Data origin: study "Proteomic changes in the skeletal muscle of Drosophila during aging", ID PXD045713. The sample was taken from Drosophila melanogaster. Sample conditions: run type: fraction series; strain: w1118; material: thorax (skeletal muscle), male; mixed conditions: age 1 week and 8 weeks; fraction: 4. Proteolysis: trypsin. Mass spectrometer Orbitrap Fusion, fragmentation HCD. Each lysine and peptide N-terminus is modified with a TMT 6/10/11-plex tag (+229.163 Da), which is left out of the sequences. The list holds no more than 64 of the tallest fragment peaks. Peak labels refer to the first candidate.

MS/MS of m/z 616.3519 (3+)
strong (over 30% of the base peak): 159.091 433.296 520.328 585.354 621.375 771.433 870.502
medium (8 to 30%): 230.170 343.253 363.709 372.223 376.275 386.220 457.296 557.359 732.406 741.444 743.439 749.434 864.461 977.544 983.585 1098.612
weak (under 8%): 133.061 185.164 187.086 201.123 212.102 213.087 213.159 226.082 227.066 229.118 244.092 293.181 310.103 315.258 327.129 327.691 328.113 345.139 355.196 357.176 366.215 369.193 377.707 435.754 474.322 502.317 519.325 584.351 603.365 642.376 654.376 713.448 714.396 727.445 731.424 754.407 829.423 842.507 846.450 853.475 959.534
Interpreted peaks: 376.275: y1, 433.296: y2, 520.328: y3, 621.375: y4, 749.434: y5, 864.461: y6, 977.544: y7, 343.253: b1, 457.296: b2, 585.354: b3, 771.433: b4, 870.502: b5, 983.585: b6, 1098.612: b7, 502.317: y3-H2O, 603.365: y4-H2O, 731.424: y5-H2O, 732.406: y5-NH3, 366.215: y5-H2O++, 846.450: y6-H2O, 959.534: y7-H2O, 754.407: b4-NH3, 853.475: b5-NH3, 315.258: a1, 557.359: a3, 743.439: a4, 842.507: a5, 185.164: VL-CO internal, 201.123: LD-CO internal, 213.159: VL internal, 229.118: LD internal, 244.092: DQ internal, 327.129: DQT-H2O internal, 345.139: DQT internal, 357.176: LDQ internal, 159.091: immonium W, 230.170: cleaved tag
Match: INQWVLDQTSGK (high, 99%)
PTMs: only the fixed ones
Formula: C77[13C]8H137N19[15N]2O24
Precursor error: -0.9 ppm
From protein: Serine protease inhibitor 42Dd (Spn42Dd, Q7YTY6)
Taxon: Drosophila melanogaster